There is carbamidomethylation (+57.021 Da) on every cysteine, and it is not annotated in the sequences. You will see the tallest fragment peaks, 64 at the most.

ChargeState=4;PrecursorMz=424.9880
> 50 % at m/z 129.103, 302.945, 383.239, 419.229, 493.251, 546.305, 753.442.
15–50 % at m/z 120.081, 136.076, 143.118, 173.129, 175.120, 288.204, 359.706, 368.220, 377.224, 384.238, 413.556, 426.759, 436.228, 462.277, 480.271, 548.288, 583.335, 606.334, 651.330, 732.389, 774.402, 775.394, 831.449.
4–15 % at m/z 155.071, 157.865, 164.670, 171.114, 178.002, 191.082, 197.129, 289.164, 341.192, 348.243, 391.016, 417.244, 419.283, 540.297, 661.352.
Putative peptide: [Acetyl]-ALRYPMAVGLNKGHK
P(correct): 0.99
Also possible: -
PTMs: acetylation on the N-terminus | Formula: C76H125N23O19S | Monoisotopic mass: 1695.9243 Da | Error: -0.8 ppm | Explained intensity: 38% | Bonds covered: 7 of 14 | Source protein: Large ribosomal subunit protein eL36 (RPL36, Q9Y3U8) | Position in protein: 2-16 | Protein's organism: Homo sapiens | Residues the ladder does not order: A1-R3, P5-M6, G9-L10, N11-K12, G13-K15
Peak identities:
b4	546.305
b3	383.239
y1-H2O	129.103
y7	753.442
imm Y	136.076
y7 2+	377.224
y9 2+	462.277
y5	583.335
b6	774.402
y8 2+	426.759
y3	341.192

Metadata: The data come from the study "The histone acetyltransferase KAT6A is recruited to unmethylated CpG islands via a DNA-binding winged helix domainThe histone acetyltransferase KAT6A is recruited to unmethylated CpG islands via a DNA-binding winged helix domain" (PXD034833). Origin (species): Homo sapiens. Conditions of this sample: strain: HEK293; material: cells; extract: FLAG immunoprecipitation. The peptides result from digestion with trypsin. Spectra from Q Exactive HF, fragmentation method HCD.